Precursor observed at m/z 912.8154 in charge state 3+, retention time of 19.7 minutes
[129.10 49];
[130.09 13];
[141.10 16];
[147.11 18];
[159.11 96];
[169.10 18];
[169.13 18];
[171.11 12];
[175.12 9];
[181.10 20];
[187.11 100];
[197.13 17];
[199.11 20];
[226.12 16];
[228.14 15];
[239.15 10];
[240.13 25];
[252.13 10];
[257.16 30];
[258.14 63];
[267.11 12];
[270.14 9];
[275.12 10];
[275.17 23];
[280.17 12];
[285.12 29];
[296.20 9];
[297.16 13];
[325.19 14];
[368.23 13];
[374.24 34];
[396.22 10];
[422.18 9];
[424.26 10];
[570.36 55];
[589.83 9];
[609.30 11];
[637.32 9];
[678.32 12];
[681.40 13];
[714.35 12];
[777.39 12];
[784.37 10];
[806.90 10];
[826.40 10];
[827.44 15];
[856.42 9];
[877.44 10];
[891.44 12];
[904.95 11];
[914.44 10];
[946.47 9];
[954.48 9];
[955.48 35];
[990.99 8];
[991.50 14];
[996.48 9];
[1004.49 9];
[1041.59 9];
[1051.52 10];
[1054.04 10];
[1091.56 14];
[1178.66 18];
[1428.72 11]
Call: SVAPTVGGEHVHHHIHETIQPVVQK, very likely
Mods: none | Molecular formula: C121H190N38O35 | Calculated monoisotopic mass: 2735.4256 Da | Mass error: -0.4 ppm | Protein match: Allergen (AA0117_g257, A0A177DTM5) | Observed mass: 2735.424 Da | Specificity: one end was not made by the enzyme | Order not shown by the fragments: S1-V2, P4-V6, G7-I15, E17-Q20, P21-V22
Fragment matches: 147.11 y1 | 275.17 y2 | 374.24 y3 | 570.36 y5 | 1041.59 y9 | 1178.66 y10 | 589.83 y10^2+ | 1091.56 y19^2+ | 187.11 b2 | 258.14 b3 | 129.10 y1-H2O | 130.09 y1-NH3 | 257.16 y2-H2O | 681.40 y6-NH3 | 1054.04 y18-H2O^2+ | 169.10 b2-H2O | 240.13 b3-H2O | 714.35 b14-H2O^2+ | 954.48 b18-H2O^2+ | 159.11 a2 | 169.13 int PV-CO | 171.11 int VA | 181.10 int PT-H2O | 197.13 int PV | 199.11 int PT | 226.12 int QP | 228.14 int VQ | 252.13 int APT-H2O | 267.11 int EH | 270.14 int APT | 275.12 int HH | 296.20 int PVV | 325.19 int QPV | 424.26 int QPVV

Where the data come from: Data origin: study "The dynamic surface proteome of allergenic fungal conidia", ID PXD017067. The study profiles surface-exposed and secreted proteins of allergenic fungal conidia by trypsin shaving, comparing the Aspergillus fumigatus surface proteome across growth temperatures and germination stages, and extends the comparison to Alternaria alternata, Penicillium rubens and Cladosporium herbarum. Sample conditions: organism: Alternaria alternata; material: resting conidia. Digestion: trypsin. Tandem mass spectra were obtained on Q Exactive.